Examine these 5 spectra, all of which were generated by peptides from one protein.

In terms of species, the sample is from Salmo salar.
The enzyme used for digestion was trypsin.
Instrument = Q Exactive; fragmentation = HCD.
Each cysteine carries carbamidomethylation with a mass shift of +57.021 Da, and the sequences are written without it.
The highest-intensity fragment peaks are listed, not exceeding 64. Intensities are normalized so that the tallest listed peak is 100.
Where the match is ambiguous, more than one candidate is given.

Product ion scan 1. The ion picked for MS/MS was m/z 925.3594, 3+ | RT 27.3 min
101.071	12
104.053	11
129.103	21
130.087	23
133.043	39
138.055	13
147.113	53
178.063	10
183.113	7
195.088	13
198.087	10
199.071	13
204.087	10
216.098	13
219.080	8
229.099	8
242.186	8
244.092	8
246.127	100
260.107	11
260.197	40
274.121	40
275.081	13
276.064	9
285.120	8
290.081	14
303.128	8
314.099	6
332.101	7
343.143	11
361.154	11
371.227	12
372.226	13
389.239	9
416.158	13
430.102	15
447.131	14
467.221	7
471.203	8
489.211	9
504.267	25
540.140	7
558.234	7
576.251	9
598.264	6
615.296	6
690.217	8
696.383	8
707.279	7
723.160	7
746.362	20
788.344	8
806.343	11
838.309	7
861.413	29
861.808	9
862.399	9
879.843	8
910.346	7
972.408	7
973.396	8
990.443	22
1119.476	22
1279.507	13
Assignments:
immonium Q	101.071
immonium M	104.053
y1-H2O	129.103
y1-NH3	130.087
a1	133.043
y1	147.113
int(SQ-H2O)	198.087
int(SQ)	216.098
int(SM)	219.080
y2-H2O	242.186
int(DQ)	244.092
a2	246.127
int(VC)	260.107
y2	260.197
b2	274.121
int(CN)	275.081
int(DC)	276.064
int(SQS-H2O)	285.120
int(CE)	290.081
int(SQS)	303.128
int(CNG)	332.101
b3-H2O	343.143
b3	361.154
y3-H2O	371.227
y3	389.239
int(CNGD)	447.131
b4-H2O	471.203
b4	489.211
y4	504.267
b5-H2O	558.234
b5	576.251
y5-NH3	615.296
b6	707.279
y6	746.362
b7-H2O	788.344
b7	806.343
y8-NH3	973.396
y8	990.443
y9	1119.476
y10	1279.507
Best match: CISQSMVCNGDQDCEEDNQDELK 99%

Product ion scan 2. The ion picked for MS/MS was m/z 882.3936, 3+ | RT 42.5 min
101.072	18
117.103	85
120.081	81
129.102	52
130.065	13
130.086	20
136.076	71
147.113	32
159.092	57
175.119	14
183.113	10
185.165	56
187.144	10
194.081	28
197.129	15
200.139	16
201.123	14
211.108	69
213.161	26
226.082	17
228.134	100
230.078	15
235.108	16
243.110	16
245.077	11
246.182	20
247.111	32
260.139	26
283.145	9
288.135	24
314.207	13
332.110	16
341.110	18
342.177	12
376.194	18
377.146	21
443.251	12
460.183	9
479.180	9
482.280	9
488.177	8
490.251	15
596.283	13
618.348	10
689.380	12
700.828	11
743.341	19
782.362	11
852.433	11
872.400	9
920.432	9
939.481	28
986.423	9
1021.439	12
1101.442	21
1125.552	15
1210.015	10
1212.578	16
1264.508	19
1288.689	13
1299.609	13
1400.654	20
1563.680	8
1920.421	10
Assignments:
immonium Q	101.072
immonium F	120.081
y1-H2O	129.102
y1-NH3	130.086
immonium Y	136.076
y1	147.113
immonium W	159.092
a2	200.139
b2-NH3	211.108
b2	228.134
int(ND)	230.078
int(FS)	235.108
int(QN)	243.110
int(DE)	245.077
y2	246.182
int(SDE)	332.110
b3	342.177
int(NDF)	377.146
y4	490.251
y5	618.348
y6	689.380
y12 2+	700.828
y13 2+	782.362
y7	852.433
y15 2+	920.432
y8	939.481
y17 2+	1021.439
y9	1125.552
y10	1212.578
y11	1299.609
y12	1400.654
Best match: VQNDFSDEFYTSSWSYAKDEVK 99%

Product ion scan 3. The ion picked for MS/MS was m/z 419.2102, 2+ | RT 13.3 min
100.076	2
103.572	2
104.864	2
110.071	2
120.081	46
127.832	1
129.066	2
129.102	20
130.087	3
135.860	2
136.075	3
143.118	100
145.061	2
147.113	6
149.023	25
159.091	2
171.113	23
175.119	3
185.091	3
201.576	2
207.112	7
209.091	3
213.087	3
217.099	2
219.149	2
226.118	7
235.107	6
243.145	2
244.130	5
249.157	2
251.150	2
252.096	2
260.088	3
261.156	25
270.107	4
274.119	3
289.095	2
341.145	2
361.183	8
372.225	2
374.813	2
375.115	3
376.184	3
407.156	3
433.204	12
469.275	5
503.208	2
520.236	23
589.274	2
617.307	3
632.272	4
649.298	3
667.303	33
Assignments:
immonium F	120.081
y1-H2O	129.102
y1-NH3	130.087
a2	143.118
int(SG)	145.061
y1	147.113
b2	171.113
int(FS-CO)	207.112
int(FS-H2O)	217.099
int(FS)	235.107
y2-H2O	243.145
y2-NH3	244.130
int(SGD)	260.088
y2	261.156
y3	376.184
int(FSGD)	407.156
y4	433.204
y5-NH3	503.208
y5	520.236
y6-H2O	649.298
y6	667.303
Best match: AVFSGDNK 99%

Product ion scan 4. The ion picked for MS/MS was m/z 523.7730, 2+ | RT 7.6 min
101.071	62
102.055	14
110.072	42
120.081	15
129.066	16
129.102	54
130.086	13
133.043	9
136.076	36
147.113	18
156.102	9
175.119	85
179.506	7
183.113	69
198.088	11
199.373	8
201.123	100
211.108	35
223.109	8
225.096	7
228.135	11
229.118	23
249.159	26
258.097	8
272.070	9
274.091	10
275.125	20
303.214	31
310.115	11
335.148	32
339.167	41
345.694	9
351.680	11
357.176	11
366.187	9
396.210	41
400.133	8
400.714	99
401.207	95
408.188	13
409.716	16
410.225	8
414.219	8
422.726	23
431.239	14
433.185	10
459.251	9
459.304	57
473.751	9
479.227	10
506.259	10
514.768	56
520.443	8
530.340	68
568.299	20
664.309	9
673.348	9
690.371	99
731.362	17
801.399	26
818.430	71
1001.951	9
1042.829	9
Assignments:
immonium Q	101.071
a1	102.055
int(AG)	129.066
immonium C(cam)	133.043
y1	175.119
a2	201.123
b2-H2O	211.108
int(VQ)	228.135
b2	229.118
y2	303.214
b3-H2O	339.167
b3	357.176
y7-NH3 2+	401.207
y7 2+	409.716
y8 2+	459.251
y4	459.304
p-H2O 2+	514.768
y5	530.340
y6-NH3	673.348
y6	690.371
y7-NH3	801.399
y7	818.430
Best match: EVQCAGVKR 99%

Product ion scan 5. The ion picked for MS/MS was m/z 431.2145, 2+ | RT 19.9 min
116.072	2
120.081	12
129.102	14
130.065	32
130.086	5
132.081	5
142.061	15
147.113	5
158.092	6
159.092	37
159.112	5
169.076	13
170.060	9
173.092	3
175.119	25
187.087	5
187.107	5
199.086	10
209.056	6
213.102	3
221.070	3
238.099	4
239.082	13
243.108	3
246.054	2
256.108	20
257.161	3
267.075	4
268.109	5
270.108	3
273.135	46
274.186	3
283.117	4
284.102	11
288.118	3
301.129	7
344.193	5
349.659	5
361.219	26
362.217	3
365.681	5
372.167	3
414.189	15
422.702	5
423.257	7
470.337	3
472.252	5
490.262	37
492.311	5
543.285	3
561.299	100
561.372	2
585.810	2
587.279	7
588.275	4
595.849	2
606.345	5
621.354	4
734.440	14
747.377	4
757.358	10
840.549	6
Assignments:
y1-NH3	158.092
immonium W	159.092
int(SV-CO)	159.112
y1	175.119
int(SV)	187.107
y2-NH3	257.161
int(AES-H2O)	270.108
a2	273.135
y2	274.186
b2-H2O	283.117
b2-NH3	284.102
int(AES)	288.118
b2	301.129
y3-NH3	344.193
y3	361.219
y6-NH3 2+	365.681
b3	372.167
p-NH3 2+	422.702
y4-H2O	472.252
y4	490.262
y5-H2O	543.285
y5	561.299
y6	747.377
Best match: NWAESVR 99%

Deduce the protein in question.
Complement component C7 (CO7, B5X0R1).

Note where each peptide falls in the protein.
CISQSMVCNGDQDCEEDNQDELK (99-121), AVFSGDNK (170-177), VQNDFSDEFYTSSWSYAKDEVK (195-216), NWAESVR (402-408), EVQCAGVKR (427-435).

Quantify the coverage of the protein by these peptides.
The coverage comes to 69 of 845 residues, or 8%.